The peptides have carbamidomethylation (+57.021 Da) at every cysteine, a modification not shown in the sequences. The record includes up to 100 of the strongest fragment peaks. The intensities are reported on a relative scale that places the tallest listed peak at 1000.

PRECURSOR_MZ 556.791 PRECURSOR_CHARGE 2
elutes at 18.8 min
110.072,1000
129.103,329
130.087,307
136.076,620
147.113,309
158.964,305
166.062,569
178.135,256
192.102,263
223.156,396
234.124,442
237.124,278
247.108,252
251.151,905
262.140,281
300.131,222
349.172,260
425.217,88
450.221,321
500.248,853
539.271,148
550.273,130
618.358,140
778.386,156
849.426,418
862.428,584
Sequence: LHGNQITSDK
P(correct): 99%
Next best: n/a
Modifications: none; Calculated monoisotopic mass: 1111.5622 Da; Intensity explained: 60%; Bonds covered: 7 of 9; Residues whose order the peaks leave open: G3-Q5
Interpreted peaks: y1 at 147.113, y2 at 262.140, y3 at 349.172, y4 at 450.221, y8 at 862.428, y9++ at 500.248, b2 at 251.151, b5 at 550.273, y1-H2O at 129.103, y1-NH3 at 130.087, a2 at 223.156, int. GNQ at 300.131, imm H at 110.072

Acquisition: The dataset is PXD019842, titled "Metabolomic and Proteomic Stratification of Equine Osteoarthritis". Organism: Equus caballus. The sample: material: synovial fluid; extract: ProteoMiner depleted. Proteins were subjected to digestion with trypsin. Acquisition instrument: Q Exactive.